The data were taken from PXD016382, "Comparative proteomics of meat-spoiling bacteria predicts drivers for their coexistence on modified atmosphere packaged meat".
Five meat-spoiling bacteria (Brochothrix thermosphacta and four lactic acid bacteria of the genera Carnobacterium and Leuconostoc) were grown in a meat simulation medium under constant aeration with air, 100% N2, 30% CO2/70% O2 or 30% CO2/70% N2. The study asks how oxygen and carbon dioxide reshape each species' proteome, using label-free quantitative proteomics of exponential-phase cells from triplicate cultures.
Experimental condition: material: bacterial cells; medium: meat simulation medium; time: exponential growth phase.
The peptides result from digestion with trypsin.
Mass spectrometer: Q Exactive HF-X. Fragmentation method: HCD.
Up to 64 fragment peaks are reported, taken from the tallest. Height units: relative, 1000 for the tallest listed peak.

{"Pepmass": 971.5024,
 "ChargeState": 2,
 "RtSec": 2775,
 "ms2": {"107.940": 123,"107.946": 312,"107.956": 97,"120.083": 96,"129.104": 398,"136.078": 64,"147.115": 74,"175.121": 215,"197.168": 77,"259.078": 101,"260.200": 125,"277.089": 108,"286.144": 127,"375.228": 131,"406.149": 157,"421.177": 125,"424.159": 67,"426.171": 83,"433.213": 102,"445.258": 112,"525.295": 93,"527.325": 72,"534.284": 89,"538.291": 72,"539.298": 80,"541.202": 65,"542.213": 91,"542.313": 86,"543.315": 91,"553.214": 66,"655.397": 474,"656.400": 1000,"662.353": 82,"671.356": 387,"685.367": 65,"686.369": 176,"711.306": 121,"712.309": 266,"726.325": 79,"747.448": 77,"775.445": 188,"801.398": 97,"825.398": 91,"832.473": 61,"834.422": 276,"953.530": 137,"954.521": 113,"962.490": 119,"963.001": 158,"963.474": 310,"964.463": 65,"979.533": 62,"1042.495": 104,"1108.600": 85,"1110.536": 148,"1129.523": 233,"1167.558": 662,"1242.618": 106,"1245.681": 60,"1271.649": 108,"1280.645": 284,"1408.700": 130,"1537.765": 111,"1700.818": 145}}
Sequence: KIYEQLGFEYPENGVR
Probability: 99%
Could also be: none found
Precursor error: +13.9 ppm
Bonds covered: 10 of 15
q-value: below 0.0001
Organism: Leuconostoc gasicomitatum
Neutral mass: 1940.990 Da
Fragment matches: 120.083 = Imm-F; 136.078 = Imm-Y; 175.121 = y1+; 421.177 = internal YEQ; 445.258 = y4+; 671.356 = y6+; 747.448 = a6+; 775.445 = b6+; 832.473 = b7+; 834.422 = y7+; 962.490 = parent-H2O++; 963.474 = y8+; 979.533 = b8+; 1110.536 = y9+; 1167.558 = y10+; 1271.649 = b10+; 1280.645 = y11+; 1408.700 = y12+; 1700.818 = y14+